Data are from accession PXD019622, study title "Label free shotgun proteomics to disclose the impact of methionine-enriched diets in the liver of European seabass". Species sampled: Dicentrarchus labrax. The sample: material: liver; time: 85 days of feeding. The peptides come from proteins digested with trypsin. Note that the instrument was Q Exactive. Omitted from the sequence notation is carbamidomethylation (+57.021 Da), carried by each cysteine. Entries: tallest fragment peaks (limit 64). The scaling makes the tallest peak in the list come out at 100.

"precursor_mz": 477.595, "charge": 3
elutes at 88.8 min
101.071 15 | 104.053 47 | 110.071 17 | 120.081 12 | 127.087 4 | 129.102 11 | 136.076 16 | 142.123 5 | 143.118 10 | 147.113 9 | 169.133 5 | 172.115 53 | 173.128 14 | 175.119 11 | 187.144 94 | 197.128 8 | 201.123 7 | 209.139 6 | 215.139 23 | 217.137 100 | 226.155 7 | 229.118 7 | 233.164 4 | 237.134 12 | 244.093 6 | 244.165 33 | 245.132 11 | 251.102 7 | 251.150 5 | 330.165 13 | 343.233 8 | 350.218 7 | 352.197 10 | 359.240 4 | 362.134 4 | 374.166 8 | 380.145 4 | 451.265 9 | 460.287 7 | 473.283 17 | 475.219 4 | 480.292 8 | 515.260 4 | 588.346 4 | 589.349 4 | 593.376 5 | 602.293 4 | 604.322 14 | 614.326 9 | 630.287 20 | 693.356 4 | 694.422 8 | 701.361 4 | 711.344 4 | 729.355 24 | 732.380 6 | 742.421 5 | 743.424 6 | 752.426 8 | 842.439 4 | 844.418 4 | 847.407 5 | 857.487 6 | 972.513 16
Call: MITLDYTIHVPK
Match confidence: very strong, 99%
Modifications: none
Elemental formula: C66H107N15O18S
Calculated mass: 1429.7639 Da
Cleavages seen: 9 of 11
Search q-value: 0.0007
Observed mass: 1429.763 Da
Matched peaks: 104.053: imm(M); 110.071: imm(H); 129.102: y1-H2O; 136.076: imm(Y); 147.113: y1; 217.137: a2; 226.155: y2-H2O; 244.165: y2; 245.132: b2; 330.165: TLD internal; 343.233: y3; 350.218: IHV internal; 352.197: TIH internal; 362.134: DYT-H2O internal; 380.145: DYT internal; 451.265: TIHV internal; 480.292: y4; 515.260: YTIH internal; 593.376: y5; 694.422: y6; 857.487: y7; 972.513: y8